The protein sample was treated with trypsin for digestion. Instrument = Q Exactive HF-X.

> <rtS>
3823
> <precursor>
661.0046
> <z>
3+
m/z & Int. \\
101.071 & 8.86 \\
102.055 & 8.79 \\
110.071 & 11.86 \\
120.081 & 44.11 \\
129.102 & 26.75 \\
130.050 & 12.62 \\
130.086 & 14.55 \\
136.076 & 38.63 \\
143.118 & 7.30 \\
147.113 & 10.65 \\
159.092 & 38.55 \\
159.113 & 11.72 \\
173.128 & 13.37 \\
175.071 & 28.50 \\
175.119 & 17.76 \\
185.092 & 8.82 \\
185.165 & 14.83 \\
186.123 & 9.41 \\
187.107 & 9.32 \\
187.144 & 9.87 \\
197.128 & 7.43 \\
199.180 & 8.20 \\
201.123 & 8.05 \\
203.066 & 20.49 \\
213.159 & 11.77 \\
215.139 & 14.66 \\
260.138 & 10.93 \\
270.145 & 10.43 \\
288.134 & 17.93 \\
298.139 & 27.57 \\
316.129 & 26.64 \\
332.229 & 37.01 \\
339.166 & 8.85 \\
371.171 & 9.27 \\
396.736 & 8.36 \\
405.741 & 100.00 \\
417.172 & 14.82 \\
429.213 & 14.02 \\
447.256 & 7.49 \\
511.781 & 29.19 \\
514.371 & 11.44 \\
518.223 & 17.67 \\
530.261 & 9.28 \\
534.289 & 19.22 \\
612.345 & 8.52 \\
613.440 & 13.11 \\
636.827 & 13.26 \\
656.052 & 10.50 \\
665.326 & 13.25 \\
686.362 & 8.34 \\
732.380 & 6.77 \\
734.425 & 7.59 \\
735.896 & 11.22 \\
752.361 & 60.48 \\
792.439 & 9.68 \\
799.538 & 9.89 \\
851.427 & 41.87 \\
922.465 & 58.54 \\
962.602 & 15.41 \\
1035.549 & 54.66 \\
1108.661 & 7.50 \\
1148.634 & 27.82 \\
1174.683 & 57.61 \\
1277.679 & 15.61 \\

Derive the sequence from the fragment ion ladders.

For precursor m/z 661.0046 and charge 3+: neutral mass 1979.992 Da.

y series (read from the C-terminus; start 19.018, water plus a proton):
y1 147.113: +128.095 = K
y2 332.229: +185.116 = K(+57.02)
y3 447.256: +115.027 = D
y4 534.289: +87.033 = S
y5 665.326: +131.037 = M
y6 752.361: +87.035 = S
y7 851.427: +99.066 = V
y8 922.465: +71.038 = A
y9 1035.549: +113.084 = L/I
y10 1148.634: +113.085 = L/I
y11 1277.679: +129.045 = E
What remains between the final y ion and the whole peptide (MH+)? 703.32 = an open gap

What the steps support is (703.32 Da)ELLAVSMSDK(+57.02)K; they leave the rest open. Any L could be I.

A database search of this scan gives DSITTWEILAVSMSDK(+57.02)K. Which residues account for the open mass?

Gap 703.32 -> DSITTW (703.318)
The whole peptide comes to 1979.987 Da, against 1979.992 measured.

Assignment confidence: 0.90
Matched peaks: imm. E (102.055), y1-H2O (129.102), y1-NH3 (130.086), y1 (147.113), imm. W (159.092), a2 (175.071), b2 (203.066), b3-H2O (298.139), y2 (332.229), WEI internal (429.213), y3 (447.256), TTWE internal (518.223), TWEI internal (530.261), y4 (534.289), y5 (665.326), y12^2+ (732.380), y6 (752.361), y7 (851.427), y8 (922.465), y9 (1035.549), y10 (1148.634), y11 (1277.679)